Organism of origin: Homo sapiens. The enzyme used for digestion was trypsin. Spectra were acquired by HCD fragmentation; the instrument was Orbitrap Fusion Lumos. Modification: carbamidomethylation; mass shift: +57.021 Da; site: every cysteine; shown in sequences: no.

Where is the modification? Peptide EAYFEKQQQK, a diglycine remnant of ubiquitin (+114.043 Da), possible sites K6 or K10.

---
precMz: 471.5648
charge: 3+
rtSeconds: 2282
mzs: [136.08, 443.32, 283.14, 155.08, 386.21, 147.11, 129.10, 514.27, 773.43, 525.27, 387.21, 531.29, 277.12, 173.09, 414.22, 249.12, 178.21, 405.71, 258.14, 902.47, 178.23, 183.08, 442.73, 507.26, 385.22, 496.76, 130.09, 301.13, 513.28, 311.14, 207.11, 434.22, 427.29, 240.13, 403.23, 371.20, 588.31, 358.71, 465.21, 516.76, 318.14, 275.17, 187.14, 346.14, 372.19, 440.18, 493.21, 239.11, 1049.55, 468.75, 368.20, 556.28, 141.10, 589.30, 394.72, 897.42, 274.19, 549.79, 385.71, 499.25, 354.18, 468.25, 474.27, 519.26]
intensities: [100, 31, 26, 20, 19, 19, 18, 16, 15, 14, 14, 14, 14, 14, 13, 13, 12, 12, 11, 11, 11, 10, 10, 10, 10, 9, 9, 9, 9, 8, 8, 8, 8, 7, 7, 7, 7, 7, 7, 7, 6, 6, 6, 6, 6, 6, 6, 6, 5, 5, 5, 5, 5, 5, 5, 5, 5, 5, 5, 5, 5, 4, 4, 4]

Checked against y1 at 147.11, y3 at 403.23 and y4 at 531.29: K6 fits, no fit for K10. The modification is placed on K6, which gives EAYFEK(+114.04)QQQK.

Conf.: 0.99
Interpreted peaks: 147.11 = y1; 275.17 = y2; 403.23 = y3; 531.29 = y4; 773.43 = y5; 387.21 = y5++; 902.47 = y6; 1049.55 = y7; 525.27 = y7++; 129.10 = y1-H2O; 130.09 = y1-NH3; 258.14 = y2-NH3; 385.22 = y3-H2O; 386.21 = y3-NH3; 513.28 = y4-H2O; 514.27 = y4-NH3; 442.73 = y6-H2O++; 516.76 = y7-NH3++; 183.08 = b2-H2O; 346.14 = b3-H2O; 493.21 = b4-H2O; 173.09 = a2; 249.12 = internal FE-CO; 277.12 = internal FE; 283.14 = internal YF-CO; 311.14 = internal YF; 371.20 = internal K(+114.04)Q; 372.19 = internal EK(+114.04); 440.18 = internal YFE; 519.26 = internal FEK(+114.04); 136.08 = imm(Y)